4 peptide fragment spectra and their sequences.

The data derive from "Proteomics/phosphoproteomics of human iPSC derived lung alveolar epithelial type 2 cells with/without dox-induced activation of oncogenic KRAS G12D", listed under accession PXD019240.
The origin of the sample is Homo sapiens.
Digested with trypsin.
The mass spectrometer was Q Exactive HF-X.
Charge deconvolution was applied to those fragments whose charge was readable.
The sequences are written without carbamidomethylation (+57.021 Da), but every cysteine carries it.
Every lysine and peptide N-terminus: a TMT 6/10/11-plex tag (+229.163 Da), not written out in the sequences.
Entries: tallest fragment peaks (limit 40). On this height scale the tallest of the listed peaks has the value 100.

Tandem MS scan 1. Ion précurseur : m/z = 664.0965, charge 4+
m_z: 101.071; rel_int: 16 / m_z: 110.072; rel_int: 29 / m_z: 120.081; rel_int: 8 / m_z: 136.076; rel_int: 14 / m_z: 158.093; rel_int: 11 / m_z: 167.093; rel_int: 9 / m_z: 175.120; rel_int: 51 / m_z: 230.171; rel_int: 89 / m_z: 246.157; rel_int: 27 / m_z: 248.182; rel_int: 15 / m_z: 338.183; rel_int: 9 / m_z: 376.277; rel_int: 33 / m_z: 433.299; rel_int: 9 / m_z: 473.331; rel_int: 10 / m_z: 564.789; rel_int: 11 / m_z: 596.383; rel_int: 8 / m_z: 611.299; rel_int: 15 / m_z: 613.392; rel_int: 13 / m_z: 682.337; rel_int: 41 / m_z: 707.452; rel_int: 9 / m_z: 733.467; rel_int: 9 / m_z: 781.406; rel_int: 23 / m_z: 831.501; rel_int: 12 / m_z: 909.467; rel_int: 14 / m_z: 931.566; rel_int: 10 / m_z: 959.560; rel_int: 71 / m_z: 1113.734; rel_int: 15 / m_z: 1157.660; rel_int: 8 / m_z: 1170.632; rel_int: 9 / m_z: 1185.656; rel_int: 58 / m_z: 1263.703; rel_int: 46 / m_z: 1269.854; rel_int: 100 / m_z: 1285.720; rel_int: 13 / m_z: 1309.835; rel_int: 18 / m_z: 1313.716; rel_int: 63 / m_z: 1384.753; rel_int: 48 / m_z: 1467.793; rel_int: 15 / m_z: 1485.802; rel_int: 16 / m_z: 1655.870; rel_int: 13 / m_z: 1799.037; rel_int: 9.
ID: EDKQPEQATTSAQVACLYR
Match confidence: 0.99
Alternative assignments: none in contention
Chemical formula: C107[13C]8H187N29[15N]2O38S
Explained peaks: 101.071 = immonium Q, 136.076 = immonium Y, 158.093 = y1-NH3, 175.120 = y1, 230.171 = tag ion, 338.183 = y2, 611.299 = y4, 682.337 = y5, 781.406 = y6, 831.501 = b3, 909.467 = y7, 931.566 = a4, 959.560 = b4, 1157.660 = a6, 1185.656 = b6, 1285.720 = a7, 1313.716 = b7, 1384.753 = b8, 1467.793 = b9-H2O, 1485.802 = b9, 1655.870 = b11-H2O

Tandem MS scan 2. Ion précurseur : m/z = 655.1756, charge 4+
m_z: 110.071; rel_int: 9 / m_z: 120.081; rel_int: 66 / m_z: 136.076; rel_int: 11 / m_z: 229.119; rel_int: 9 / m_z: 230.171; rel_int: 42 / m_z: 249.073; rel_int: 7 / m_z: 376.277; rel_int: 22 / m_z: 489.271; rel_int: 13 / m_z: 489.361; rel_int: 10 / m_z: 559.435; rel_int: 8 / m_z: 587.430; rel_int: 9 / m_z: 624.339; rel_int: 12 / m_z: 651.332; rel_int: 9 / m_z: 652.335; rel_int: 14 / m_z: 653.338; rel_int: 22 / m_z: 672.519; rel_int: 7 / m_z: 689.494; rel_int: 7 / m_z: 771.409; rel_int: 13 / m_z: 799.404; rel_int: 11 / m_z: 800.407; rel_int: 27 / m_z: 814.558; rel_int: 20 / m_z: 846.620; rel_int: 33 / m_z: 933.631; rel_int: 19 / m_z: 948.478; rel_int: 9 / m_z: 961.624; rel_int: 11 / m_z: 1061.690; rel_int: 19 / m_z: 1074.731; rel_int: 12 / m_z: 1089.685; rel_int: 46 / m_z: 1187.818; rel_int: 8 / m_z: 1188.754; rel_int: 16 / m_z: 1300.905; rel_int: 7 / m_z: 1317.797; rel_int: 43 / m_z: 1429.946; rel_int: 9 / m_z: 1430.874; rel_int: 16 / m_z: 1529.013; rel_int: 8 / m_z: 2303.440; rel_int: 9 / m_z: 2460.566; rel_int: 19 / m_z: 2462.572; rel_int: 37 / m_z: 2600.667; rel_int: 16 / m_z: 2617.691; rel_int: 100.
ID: KLNFQVELLLDKLK
Match confidence: 0.99
Alternative assignments: none in contention
Chemical formula: C112[13C]16H217N23[15N]4O29
Explained peaks: 120.081 = immonium F, 229.119 = VE internal, 230.171 = tag ion, 376.277 = y1, 489.361 = y2, 559.435 = a1, 587.430 = b1, 672.519 = a2, 814.558 = b3, 846.620 = y3, 933.631 = a4, 961.624 = b4, 1061.690 = a5, 1074.731 = y5, 1089.685 = b5, 1187.818 = y6, 1188.754 = b6, 1300.905 = y7, 1317.797 = b7, 1429.946 = y8, 1430.874 = b8, 1529.013 = y9, 2617.691 = p

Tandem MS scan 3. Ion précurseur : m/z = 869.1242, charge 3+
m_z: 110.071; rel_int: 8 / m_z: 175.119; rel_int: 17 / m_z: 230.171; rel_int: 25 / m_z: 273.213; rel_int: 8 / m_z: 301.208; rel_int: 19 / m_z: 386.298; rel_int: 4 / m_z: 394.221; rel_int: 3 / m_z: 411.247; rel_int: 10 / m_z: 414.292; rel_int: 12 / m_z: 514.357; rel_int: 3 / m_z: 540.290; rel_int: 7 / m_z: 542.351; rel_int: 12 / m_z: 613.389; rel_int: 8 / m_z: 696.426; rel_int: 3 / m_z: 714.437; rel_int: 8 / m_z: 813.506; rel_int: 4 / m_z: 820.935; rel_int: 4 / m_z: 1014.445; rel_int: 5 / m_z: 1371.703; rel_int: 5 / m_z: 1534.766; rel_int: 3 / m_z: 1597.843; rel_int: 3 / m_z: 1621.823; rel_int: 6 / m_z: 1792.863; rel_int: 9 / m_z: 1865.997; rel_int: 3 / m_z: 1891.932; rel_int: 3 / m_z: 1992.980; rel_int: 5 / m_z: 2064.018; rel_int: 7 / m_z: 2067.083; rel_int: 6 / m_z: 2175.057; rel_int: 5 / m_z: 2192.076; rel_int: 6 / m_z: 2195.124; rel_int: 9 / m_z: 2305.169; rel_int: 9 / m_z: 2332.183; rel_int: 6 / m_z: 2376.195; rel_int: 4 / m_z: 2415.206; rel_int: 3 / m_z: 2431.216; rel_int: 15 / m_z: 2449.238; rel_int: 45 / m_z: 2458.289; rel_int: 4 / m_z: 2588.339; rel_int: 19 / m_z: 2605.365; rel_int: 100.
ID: ALQATVGNSYKCNAEEHVR
Match confidence: 0.99
Alternative assignments: none in contention
Chemical formula: C105[13C]8H183N31[15N]2O35S
Explained peaks: 110.071 = immonium H, 175.119 = y1, 230.171 = tag ion, 273.213 = a1, 301.208 = b1, 386.298 = a2, 394.221 = y3-NH3, 411.247 = y3, 414.292 = b2, 514.357 = a3, 540.290 = y4, 542.351 = b3, 613.389 = b4, 696.426 = b5-H2O, 714.437 = b5, 813.506 = b6, 1014.445 = y8, 1371.703 = y9, 1534.766 = y10, 1792.863 = y13, 1865.997 = b13, 1891.932 = y14, 1992.980 = y15, 2064.018 = y16, 2175.057 = y17-NH3, 2192.076 = y17, 2195.124 = b16, 2305.169 = y18, 2332.183 = b17, 2605.365 = p

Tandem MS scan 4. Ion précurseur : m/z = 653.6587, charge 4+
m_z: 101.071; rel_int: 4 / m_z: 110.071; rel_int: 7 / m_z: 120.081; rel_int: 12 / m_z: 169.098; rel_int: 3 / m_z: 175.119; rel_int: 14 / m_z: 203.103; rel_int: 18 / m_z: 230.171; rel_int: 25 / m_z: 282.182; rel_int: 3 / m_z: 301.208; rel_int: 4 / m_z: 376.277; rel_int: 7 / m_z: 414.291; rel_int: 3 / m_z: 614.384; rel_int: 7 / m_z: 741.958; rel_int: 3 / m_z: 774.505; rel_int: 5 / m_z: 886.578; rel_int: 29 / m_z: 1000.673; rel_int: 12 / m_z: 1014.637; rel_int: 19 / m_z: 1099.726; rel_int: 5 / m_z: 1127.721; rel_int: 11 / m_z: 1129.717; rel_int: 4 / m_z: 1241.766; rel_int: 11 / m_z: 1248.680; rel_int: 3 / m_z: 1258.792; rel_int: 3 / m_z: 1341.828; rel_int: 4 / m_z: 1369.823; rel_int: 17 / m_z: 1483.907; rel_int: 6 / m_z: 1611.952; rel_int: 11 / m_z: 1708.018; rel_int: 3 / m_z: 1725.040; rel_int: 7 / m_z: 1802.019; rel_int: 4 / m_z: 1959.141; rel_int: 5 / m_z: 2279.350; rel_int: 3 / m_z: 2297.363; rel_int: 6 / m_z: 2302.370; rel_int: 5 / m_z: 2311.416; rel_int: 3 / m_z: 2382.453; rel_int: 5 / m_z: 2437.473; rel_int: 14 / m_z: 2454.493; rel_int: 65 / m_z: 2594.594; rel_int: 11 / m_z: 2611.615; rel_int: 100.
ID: ALKDQINQLELLLKER
Match confidence: 0.99
Alternative assignments: none in contention
Chemical formula: C109[13C]12H210N27[15N]3O32
Explained peaks: 101.071 = immonium Q, 175.119 = y1, 230.171 = tag ion, 301.208 = b1, 414.291 = b2, 741.958 = b9 2+, 774.505 = y4, 886.578 = b4, 1000.673 = y6, 1014.637 = b5, 1099.726 = a6, 1127.721 = b6, 1129.717 = y7, 1241.766 = b7, 1341.828 = a8, 1369.823 = b8, 1611.952 = b10, 1708.018 = b11-NH3, 1725.040 = b11, 2311.416 = y15, 2611.615 = p